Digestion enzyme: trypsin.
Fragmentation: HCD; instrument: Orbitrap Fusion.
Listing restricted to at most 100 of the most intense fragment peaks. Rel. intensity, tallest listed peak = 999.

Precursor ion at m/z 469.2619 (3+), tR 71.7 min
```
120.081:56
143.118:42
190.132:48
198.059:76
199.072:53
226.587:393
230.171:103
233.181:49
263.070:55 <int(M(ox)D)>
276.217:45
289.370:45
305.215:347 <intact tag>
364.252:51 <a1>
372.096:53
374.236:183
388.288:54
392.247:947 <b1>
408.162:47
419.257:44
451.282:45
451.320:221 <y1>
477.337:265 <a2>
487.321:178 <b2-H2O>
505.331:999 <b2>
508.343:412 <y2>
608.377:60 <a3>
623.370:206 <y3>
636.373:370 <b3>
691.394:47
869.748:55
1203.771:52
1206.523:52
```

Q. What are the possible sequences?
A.
#1 (tmtpro)-SIMM(ox)DGK(tmtpro), 0.98

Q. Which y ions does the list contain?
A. y1, y2 and y3.